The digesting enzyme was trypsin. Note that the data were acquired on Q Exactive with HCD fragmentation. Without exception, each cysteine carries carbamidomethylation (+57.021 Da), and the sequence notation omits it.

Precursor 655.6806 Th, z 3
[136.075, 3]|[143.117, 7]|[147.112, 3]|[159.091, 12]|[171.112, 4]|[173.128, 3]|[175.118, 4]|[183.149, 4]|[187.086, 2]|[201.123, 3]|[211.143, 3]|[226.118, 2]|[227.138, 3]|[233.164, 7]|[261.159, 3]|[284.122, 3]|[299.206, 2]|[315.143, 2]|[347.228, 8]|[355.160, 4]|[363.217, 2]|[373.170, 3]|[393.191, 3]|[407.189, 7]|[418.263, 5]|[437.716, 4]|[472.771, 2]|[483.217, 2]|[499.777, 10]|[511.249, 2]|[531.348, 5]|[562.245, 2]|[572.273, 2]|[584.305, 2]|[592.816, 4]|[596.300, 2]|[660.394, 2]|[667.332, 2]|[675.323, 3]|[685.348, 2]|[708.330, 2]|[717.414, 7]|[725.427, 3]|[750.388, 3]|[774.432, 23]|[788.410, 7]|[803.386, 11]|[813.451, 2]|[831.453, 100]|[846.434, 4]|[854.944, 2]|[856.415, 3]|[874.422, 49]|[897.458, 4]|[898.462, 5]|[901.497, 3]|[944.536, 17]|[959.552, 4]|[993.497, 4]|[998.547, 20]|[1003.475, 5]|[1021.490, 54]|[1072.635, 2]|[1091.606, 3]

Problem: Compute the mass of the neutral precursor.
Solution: The neutral mass is 1964.020 Da, from (m/z − 1.00728) × 3.

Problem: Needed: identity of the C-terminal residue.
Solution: Lysine, K.

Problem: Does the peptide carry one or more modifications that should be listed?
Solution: No, none to report.

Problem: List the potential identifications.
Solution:
1. KAVSADSSGAFIGGGELASLK, high, 99%

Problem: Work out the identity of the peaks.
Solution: AV-CO internal at 143.117, y1 at 147.112, AV internal at 171.112, y4-NH3++ at 201.123, FI-CO internal at 233.164, FI internal at 261.159, b3 at 299.206, y3 at 347.228, VSAD internal at 373.170, b9-H2O++ at 393.191, y4 at 418.263, b10++ at 437.716, y10++ at 472.771, b11++ at 511.249, y5 at 531.348, b13++ at 596.300, y6 at 660.394, y7 at 717.414, y8 at 774.432, b9 at 803.386, y9 at 831.453, a10 at 846.434, b10-H2O at 856.415, b10 at 874.422, y10 at 944.536, a11 at 993.497, b11-H2O at 1003.475, b11 at 1021.490, y11 at 1091.606

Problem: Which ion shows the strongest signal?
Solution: m/z: 831.453 | Ion: y9 | Description: the last 9 residues (GGGELASLK), charge 1+